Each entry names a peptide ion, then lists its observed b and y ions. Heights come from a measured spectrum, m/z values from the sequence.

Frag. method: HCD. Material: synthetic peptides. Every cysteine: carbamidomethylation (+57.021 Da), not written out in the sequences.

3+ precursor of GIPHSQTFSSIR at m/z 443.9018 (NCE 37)
171.113	0.23 <b2>
175.119	0.50 <y1>
288.203	0.12 <y2>
375.235	0.27 <y3>
462.267	1.00 <y4>
531.770	0.27 <y9^2+>
580.296	0.04 <y10^2+>
609.336	0.31 <y5>
710.383	0.23 <y6>
721.363	0.02 <b7>
838.442	0.27 <y7>
925.474	0.98 <y8>
1062.533	0.08 <y9>

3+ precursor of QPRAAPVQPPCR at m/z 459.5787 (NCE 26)
175.119	0.04 <y1>
262.651	0.03 <b5^2+>
265.131	0.18 <y4^2+>
311.177	0.17 <b6^2+>
335.150	0.02 <y2>
360.711	0.04 <b7^2+>
424.741	0.05 <b8^2+>
432.202	0.13 <y3>
524.294	0.12 <b5>
529.255	1.00 <y4>
657.314	0.13 <y5>
720.415	0.31 <b7>
756.382	0.01 <y6>
848.474	0.08 <b8>

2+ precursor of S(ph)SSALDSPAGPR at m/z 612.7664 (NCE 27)
255.038	0.12 <b2>
272.172	0.03 <y2>
329.193	0.07 <y3>
342.070	0.10 <b3>
413.107	0.12 <b4>
497.283	0.29 <y5>
584.315	0.45 <y6>
699.342	1.00 <y7>
812.426	0.64 <y8>
883.463	0.43 <y9>
970.495	0.12 <y10>

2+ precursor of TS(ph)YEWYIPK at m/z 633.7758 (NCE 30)
147.113	0.10 <y1>
244.166	1.00 <y2>
269.053	0.03 <b2>
357.250	0.12 <y3>
520.313	0.09 <y4>
561.159	0.01 <b4>
706.392	0.25 <y5>
835.435	0.23 <y6>
998.498	0.04 <y7>

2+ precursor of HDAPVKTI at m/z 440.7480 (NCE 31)
132.102	0.25 <y1>
233.150	0.77 <y2>
253.093	1.00 <b2>
324.130	0.81 <b3>
324.677	0.03 <b6^2+>
361.245	0.18 <y3>
375.201	0.52 <b7^2+>
421.183	0.20 <b4>
520.251	0.95 <b5>
557.366	0.10 <y5>
628.403	0.11 <y6>
648.346	0.39 <b6>
743.430	0.07 <y7>

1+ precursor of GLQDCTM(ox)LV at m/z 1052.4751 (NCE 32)
171.113	0.38 <b2>
231.170	0.11 <y2>
299.171	0.64 <b3>
378.206	0.74 <y3>
414.198	1.00 <b4>
479.253	0.50 <y4>
574.229	0.36 <b5>
639.284	0.27 <y5>
675.277	0.41 <b6>
754.311	0.07 <y6>
822.312	0.46 <b7>
882.370	0.09 <y7>
935.396	0.20 <b8>

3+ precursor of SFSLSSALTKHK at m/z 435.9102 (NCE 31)
147.113	0.21 <y1>
235.108	0.59 <b2>
257.161	0.02 <y4^2+>
284.172	0.40 <y2>
313.703	0.04 <y5^2+>
322.140	0.09 <b3>
349.221	0.08 <y6^2+>
392.737	0.16 <y7^2+>
412.267	0.14 <y3>
436.253	0.90 <y8^2+>
492.795	0.25 <y9^2+>
513.314	0.37 <y4>
536.311	1.00 <y10^2+>
580.309	0.01 <b11^2+>
609.846	0.05 <y11^2+>
626.398	0.32 <y5>
697.436	0.28 <y6>
784.468	0.34 <y7>
871.500	0.91 <y8>
984.584	0.02 <y9>

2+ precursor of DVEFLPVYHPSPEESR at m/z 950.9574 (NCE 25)
175.119	0.02 <y1>
215.103	0.09 <b2>
262.151	0.10 <y2>
344.145	0.38 <b3>
391.194	0.04 <y3>
469.720	0.02 <y8^2+>
491.214	0.56 <b4>
551.252	0.02 <y9^2+>
604.298	0.29 <b5>
617.289	0.08 <y5>
649.312	1.00 <y11^2+>
701.350	0.03 <b6>
704.321	0.02 <y6>
705.854	0.20 <y12^2+>
779.388	0.15 <y13^2+>
800.419	0.03 <b7>
801.374	0.62 <y7>
843.910	0.12 <y14^2+>
893.444	0.13 <y15^2+>
938.433	0.34 <y8>
963.482	0.08 <b8>
1100.541	0.23 <b9>
1101.496	0.21 <y9>
1200.564	0.03 <y10>
1284.626	0.03 <b11>
1297.617	0.68 <y11>
1410.701	0.05 <y12>

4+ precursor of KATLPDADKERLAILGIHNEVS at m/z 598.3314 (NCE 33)
106.050	0.76 <y1>
200.139	0.17 <b2>
205.118	0.23 <y2>
256.166	0.04 <b5^2+>
301.187	0.09 <b3>
409.223	0.04 <b11^3+>
414.271	0.49 <b4>
470.596	0.09 <b13^3+>
508.291	0.17 <b14^3+>
545.986	0.03 <b15^3+>
564.993	0.06 <b16^3+>
585.263	0.11 <y5>
588.992	0.04 <y16^3+>
602.688	0.09 <b17^3+>
626.351	0.43 <b6>
648.374	0.37 <b18^3+>
659.685	0.26 <y18^3+>
661.383	0.04 <y12^2+>
686.388	0.46 <b19^3+>
697.388	0.20 <b7>
705.391	0.33 <b13^2+>
725.904	0.06 <y13^2+>
729.402	1.00 <b20^3+>
754.741	0.04 <y21^3+>
755.368	0.16 <y7>
761.933	0.23 <b14^2+>
762.425	0.33 <b21^3+>
789.952	0.07 <y14^2+>
812.415	0.13 <b8>
818.475	0.04 <b15^2+>
846.986	0.40 <b16^2+>
868.452	0.10 <y8>
882.984	0.04 <y16^2+>
903.528	0.36 <b17^2+>
940.510	0.06 <b9>
972.057	0.06 <b18^2+>
981.536	0.04 <y9>
989.024	0.24 <y18^2+>

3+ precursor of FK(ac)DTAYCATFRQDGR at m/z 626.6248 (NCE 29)
175.119	0.01 <y1>
232.140	0.21 <y2>
318.181	0.15 <b2>
433.208	0.05 <b3>
440.225	0.01 <y7^2+>
475.744	0.01 <y8^2+>
555.759	0.03 <y9^2+>
637.291	0.10 <y10^2+>
672.809	0.12 <y11^2+>
723.333	0.34 <y12^2+>
780.847	1.00 <y13^2+>
865.899	0.19 <y14^2+>

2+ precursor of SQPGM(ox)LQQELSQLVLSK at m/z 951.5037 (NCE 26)
147.113	0.06 <y1>
216.098	0.34 <b2>
234.145	0.28 <y2>
347.229	0.46 <y3>
370.172	0.01 <b4>
446.297	0.15 <y4>
517.208	0.05 <b5>
559.381	0.08 <y5>
630.292	0.07 <b6>
687.440	0.04 <y6>
758.350	0.05 <b7>
774.472	0.11 <y7>
843.958	1.00 <y15^2+>
886.409	0.04 <b8>
1015.451	0.01 <b9>
1144.657	0.11 <y10>
1272.716	0.10 <y11>
1385.800	0.04 <y12>
1555.778	0.01 <b14>

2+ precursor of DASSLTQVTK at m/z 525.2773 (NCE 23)
147.113	0.09 <y1>
187.071	0.53 <b2>
248.160	0.13 <y2>
274.103	0.19 <b3>
345.213	0.03 <y6^2+>
347.229	0.06 <y3>
361.135	0.05 <b4>
388.729	0.01 <y7^2+>
432.245	0.24 <y8^2+>
467.764	0.02 <y9^2+>
474.219	0.05 <b5>
475.287	0.10 <y4>
575.267	0.03 <b6>
576.335	0.56 <y5>
689.419	0.39 <y6>
703.326	0.01 <b7>
776.451	0.57 <y7>
802.394	0.04 <b8>
863.483	1.00 <y8>
903.442	0.03 <b9>